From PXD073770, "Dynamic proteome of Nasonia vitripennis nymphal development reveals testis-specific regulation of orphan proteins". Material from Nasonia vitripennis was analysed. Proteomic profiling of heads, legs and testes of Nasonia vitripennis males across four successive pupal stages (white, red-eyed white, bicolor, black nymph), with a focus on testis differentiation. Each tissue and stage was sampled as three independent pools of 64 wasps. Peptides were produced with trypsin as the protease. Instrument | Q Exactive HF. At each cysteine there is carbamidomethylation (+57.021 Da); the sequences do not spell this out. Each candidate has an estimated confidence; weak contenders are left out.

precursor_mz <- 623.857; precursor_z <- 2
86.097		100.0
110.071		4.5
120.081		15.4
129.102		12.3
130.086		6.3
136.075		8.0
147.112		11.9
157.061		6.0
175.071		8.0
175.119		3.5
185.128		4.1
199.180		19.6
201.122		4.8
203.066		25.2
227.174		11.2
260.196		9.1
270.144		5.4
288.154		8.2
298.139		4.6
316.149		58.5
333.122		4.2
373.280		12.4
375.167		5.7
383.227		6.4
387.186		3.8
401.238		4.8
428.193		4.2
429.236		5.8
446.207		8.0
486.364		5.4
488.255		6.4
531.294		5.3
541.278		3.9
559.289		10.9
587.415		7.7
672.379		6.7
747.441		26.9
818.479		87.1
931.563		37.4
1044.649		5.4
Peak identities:
* 147.112 = y1
* 260.196 = y2
* 373.280 = y3
* 486.364 = y4
* 587.415 = y5
* 747.441 = y6
* 818.479 = y7
* 931.563 = y8
* 1044.649 = y9
* 203.066 = b2
* 316.149 = b3
* 429.236 = b4
* 129.102 = y1-18
* 130.086 = y1-17
* 298.139 = b3-18
* 175.071 = a2
* 288.154 = a3
* 401.238 = a4
* 185.128 = internal LA
* 199.180 = internal LL-28
* 227.174 = internal LL
* 333.122 = internal ACT
* 375.167 = internal CTL
* 446.207 = internal LACT
* 488.255 = internal CTLL
* 86.097 = imm(L/I)
Best candidate: SDLLACTLLLK (99%)
Modified residues: only the fixed ones | Elemental formula: C55H99N13O17S | Calculated monoisotopic mass: 1245.7003 Da | Cleavages seen: 9 of 10 | Precursor neutral mass: 1245.699 Da | Order not fixed by the main ion series: S1-D2